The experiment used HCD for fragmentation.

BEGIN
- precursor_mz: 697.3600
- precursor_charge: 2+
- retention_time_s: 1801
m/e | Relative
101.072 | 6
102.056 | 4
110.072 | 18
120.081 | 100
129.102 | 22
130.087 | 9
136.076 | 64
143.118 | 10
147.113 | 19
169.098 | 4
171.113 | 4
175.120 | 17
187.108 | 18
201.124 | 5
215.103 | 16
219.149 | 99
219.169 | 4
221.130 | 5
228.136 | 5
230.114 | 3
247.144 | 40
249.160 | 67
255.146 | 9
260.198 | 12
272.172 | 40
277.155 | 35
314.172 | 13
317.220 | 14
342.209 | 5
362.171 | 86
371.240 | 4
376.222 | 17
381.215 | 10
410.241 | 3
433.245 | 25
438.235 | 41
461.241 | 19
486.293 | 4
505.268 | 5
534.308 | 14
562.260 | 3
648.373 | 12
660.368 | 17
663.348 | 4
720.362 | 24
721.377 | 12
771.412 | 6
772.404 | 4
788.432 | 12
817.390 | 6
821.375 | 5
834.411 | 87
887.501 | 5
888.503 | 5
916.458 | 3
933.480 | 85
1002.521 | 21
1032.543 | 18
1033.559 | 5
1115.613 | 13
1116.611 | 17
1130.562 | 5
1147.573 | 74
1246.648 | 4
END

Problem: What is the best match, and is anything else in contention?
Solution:
1) FVDVVNGEYVPR - 99%

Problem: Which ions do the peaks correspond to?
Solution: 102.06: Imm-E | 120.08: Imm-F | 136.08: Imm-Y | 175.12: y_1 | 187.11: internal VD-CO | 215.10: internal VD | 219.15: a_2 | 247.14: b_2 | 255.15: y_2-NH3 | 272.17: y_2 | 314.17: internal VDV | 362.17: b_3 | 371.24: y_3 | 433.25: a_4 | 461.24: b_4 | 534.31: y_4 | 663.35: y_5 | 720.36: y_6 | 817.39: y_7-NH3 | 834.41: y_7 | 916.46: y_8-NH3 | 933.48: y_8 | 1032.54: y_9 | 1130.56: y_10-NH3 | 1147.57: y_10 | 1246.65: y_11

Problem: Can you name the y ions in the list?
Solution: y1, y2, y3, y4, y5, y6, y7, y8, y9, y10 and y11.

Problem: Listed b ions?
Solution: b2, b3 and b4.